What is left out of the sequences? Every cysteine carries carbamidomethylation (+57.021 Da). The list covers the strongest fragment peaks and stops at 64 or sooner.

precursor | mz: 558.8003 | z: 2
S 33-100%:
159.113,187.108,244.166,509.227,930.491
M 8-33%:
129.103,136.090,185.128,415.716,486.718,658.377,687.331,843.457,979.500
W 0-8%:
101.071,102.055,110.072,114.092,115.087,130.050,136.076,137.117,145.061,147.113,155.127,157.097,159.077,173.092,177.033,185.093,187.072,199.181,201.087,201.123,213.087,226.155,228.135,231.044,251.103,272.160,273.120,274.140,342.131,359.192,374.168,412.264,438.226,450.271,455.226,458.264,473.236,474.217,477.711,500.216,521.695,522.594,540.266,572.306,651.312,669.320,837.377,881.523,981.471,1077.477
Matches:
- SVSGQTVVDPK [99%]
Modified residues: none
Elemental formula: C47H81N13O18
Precursor mass error: +3.4 ppm
Share of listed intensity explained: 54%
Cleavages seen: 7 of 10
Protein: Pre-mRNA-processing factor 6 (PRPF6, O94906)
Species: Homo sapiens
Precursor neutral mass: 1115.586 Da
Annotated peaks:
m/z 159.113: a2
m/z 244.166: y2
m/z 930.491: y9
m/z 187.108: b2
m/z 129.103: y1-H2O
m/z 658.377: y6
m/z 843.457: y8
m/z 147.113: y1
m/z 101.071: immonium Q
m/z 458.264: y4
m/z 359.192: y3
m/z 145.061: SG internal
m/z 201.123: TV internal
m/z 273.120: SGQ internal
m/z 274.140: b3
m/z 374.168: SGQT internal
m/z 226.155: y2-H2O
m/z 185.093: DP-CO internal
m/z 213.087: DP internal

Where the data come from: Sample from Homo sapiens. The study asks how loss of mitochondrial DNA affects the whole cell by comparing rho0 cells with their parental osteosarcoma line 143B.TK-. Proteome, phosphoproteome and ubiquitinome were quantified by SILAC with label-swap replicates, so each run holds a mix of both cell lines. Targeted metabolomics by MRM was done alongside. Recorded for this sample: material: cells; strain: 143B.TK- and its rho0 derivative (mixed); method: SILAC labelling, Q Exactive; silac mix: rho0 cells versus parental 143B.TK- cells. Fragmentation type: HCD.